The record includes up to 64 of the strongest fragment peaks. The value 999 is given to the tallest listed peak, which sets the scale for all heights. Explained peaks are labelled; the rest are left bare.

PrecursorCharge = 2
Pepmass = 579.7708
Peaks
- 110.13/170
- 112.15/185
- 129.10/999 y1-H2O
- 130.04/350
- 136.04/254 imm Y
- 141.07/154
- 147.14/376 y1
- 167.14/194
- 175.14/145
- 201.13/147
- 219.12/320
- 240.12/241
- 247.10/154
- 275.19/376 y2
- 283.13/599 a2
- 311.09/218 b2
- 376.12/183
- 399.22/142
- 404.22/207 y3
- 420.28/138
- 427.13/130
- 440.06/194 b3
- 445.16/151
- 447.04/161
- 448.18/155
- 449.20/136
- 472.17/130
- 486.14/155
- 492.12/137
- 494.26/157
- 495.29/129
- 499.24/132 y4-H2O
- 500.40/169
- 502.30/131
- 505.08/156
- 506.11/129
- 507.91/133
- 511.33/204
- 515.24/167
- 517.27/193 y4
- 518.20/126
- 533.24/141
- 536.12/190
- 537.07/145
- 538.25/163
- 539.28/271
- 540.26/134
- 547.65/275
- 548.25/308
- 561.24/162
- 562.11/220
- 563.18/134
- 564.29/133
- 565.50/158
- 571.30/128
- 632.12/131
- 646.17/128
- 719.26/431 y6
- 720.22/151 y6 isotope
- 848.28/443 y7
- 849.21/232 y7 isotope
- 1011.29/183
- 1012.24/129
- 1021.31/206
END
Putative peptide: M[Oxidation]YESDIEKK (high, 99%)
Modifications: oxidation on M1
Precursor error: -0.3 ppm
Share of listed intensity explained: 36%
Measured neutral mass: 1157.527 Da

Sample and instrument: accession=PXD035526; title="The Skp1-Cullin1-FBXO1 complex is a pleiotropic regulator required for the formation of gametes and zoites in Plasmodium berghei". The material is from Plasmodium berghei anka. The study examines the role of the SKP1/Cullin1/FBXO1 E3 ubiquitin ligase complex across Plasmodium berghei development. These runs are anti-HA co-immunoprecipitations of HA-tagged complex components (for example RBX1, SKP1, FBXO1, FBXL2, CDPK1) from purified gametocytes or ookinetes, compared with untagged wild-type controls, to identify interacting proteins. Experimental condition: strain: ANKA; extract: anti-HA co-immunoprecipitation. Expect fragment mass errors of up to 0.5 m/z.